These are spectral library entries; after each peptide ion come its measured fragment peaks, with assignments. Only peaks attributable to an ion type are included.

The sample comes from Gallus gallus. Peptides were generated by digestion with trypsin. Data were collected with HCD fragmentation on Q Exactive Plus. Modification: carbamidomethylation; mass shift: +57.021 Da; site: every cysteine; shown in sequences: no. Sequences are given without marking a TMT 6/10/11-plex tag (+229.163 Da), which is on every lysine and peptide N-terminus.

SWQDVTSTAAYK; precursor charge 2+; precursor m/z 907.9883
  136.075, 3 [imm. Y]
  159.091, 4 [imm. W]
  230.170, 85 [tag ion]
  289.206, 12 [a1]
  317.202, 42 [b1]
  376.275, 46 [y1]
  430.171, 3 [int(WQD)]
  475.285, 13 [a2]
  485.271, 4 [b2-H2O]
  503.280, 22 [b2]
  539.337, 37 [y2]
  603.345, 9 [a3]
  610.375, 28 [y3]
  631.339, 20 [b3]
  681.411, 23 [y4]
  746.365, 100 [b4]
  782.460, 14 [y5]
  817.441, 3 [a5]
  845.434, 30 [b5]
  869.490, 23 [y6]
  898.982, 30 [prec-H2O 2+]
  928.477, 3 [b6-H2O]
  946.480, 16 [b6]
  970.538, 41 [y7]
  1015.494, 5 [b7-H2O]
  1033.517, 9 [b7]
  1069.606, 34 [y8]
  1116.544, 8 [b8-H2O]
  1134.563, 9 [b8]
  1184.634, 20 [y9]
  1187.590, 8 [b9-H2O]
  1205.604, 13 [b9]
  1276.636, 20 [b10]
  1295.663, 5 [y10-NH3]
  1312.692, 13 [y10]
  1439.707, 10 [b11]
  1498.764, 10 [y11]
How sure: 99%

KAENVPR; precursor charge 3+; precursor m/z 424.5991
  112.087, 18 [imm. R-NH3]
  158.092, 22 [y1-NH3]
  175.119, 58 [y1]
  230.170, 65 [tag ion]
  255.145, 41 [y2-NH3]
  272.171, 19 [y2]
  294.217, 13 [b1 2+]
  394.257, 31 [b3 2+]
  418.597, 8 [prec-H2O 3+]
  451.279, 100 [b4 2+]
  485.285, 19 [y4]
  500.813, 37 [b5 2+]
  614.326, 6 [y5]
  685.360, 20 [y6]
  901.548, 6 [b4]
How sure: 99%

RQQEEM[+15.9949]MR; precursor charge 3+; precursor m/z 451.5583
  101.071, 3 [imm. Q]
  102.055, 4 [imm. E]
  104.053, 4 [imm. M]
  112.087, 3 [imm. R-NH3]
  158.092, 4 [y1-NH3]
  175.118, 11 [y1]
  193.639, 2 [b1 2+]
  230.169, 1 [tag ion]
  257.668, 1 [b2 2+]
  289.132, 2 [y2-NH3]
  306.159, 4 [y2]
  321.696, 2 [b3 2+]
  386.217, 7 [b4 2+]
  386.270, 2 [b1]
  389.196, 9 [y3-CH4SO]
  430.224, 100 [prec-CH4SO 3+]
  497.303, 5 [b2-NH3]
  514.331, 3 [b2]
  518.238, 6 [y4-CH4SO]
  524.256, 2 [b6 2+]
  625.364, 3 [b3-NH3]
  647.280, 4 [y5-CH4SO]
  775.334, 2 [y6-CH4SO]
  903.395, 1 [y7-CH4SO]
  983.504, 1 [b6-CH4SO]
How sure: 99%

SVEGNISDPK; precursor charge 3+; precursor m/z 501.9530
  102.055, 3 [imm. E]
  172.071, 5 [int(GN)]
  175.071, 1 [int(SD-CO)]
  183.113, 4 [int(IS-H2O)]
  201.123, 1 [int(IS)]
  203.066, 1 [int(SD)]
  230.170, 20 [tag ion]
  237.167, 28 [y2 2+]
  289.207, 2 [a1]
  317.202, 9 [b1]
  376.275, 33 [y1]
  388.275, 5 [a2]
  398.258, 1 [b2-H2O]
  416.270, 17 [b2]
  473.328, 100 [y2]
  517.318, 3 [a3]
  545.313, 19 [b3]
  584.322, 2 [b4-H2O]
  588.354, 6 [y3]
  602.334, 23 [b4]
  675.387, 7 [y4]
  688.381, 17 [a5]
  698.366, 2 [b5-H2O]
  699.353, 2 [b5-NH3]
  716.376, 64 [b5]
  801.467, 2 [a6]
  829.460, 3 [b6]
  1031.514, 2 [b8]
How sure: 99%

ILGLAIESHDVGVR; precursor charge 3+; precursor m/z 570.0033
  102.055, 13 [imm. E]
  110.071, 46 [imm. H]
  112.087, 2 [imm. R-NH3]
  157.097, 2 [int(VG)]
  157.133, 9 [int(LA-CO)]
  158.092, 8 [y1-NH3]
  175.118, 27 [y1]
  185.128, 3 [int(LA)]
  197.103, 6 [int(SH-CO)]
  215.138, 3 [int(IE-CO)]
  225.098, 11 [int(SH)]
  230.169, 18 [tag ion]
  243.133, 2 [int(IE)]
  253.092, 7 [int(HD)]
  272.123, 3 [int(DVG)]
  274.187, 2 [y2]
  314.181, 5 [y3-NH3]
  315.258, 10 [a1]
  322.114, 2 [int(SHD-H2O)]
  331.208, 13 [y3]
  340.125, 8 [int(SHD)]
  341.684, 24 [y6 2+]
  343.253, 21 [b1]
  385.200, 15 [y7 2+]
  413.250, 2 [y4-NH3]
  430.276, 58 [y4]
  440.716, 7 [y8-H2O 2+]
  449.723, 4 [y8 2+]
  456.337, 14 [b2]
  469.166, 4 [int(ESHD)]
  506.264, 4 [y9 2+]
  513.358, 61 [b3]
  528.279, 3 [y5-NH3]
  545.303, 40 [y5]
  563.997, 3 [prec-H2O 3+]
  598.448, 14 [a4]
  626.442, 78 [b4]
  639.864, 11 [b10 2+]
  669.484, 8 [a5]
  682.361, 19 [y6]
  697.479, 100 [b5]
  751.380, 3 [y7-H2O]
  752.372, 3 [y7-NH3]
  769.392, 40 [y7]
  810.563, 17 [b6]
  880.424, 12 [y8-H2O]
  898.435, 35 [y8]
  939.604, 12 [b7]
  1008.625, 3 [b8-H2O]
  1011.519, 9 [y9]
  1026.635, 6 [b8]
  1082.555, 5 [y10]
How sure: 99%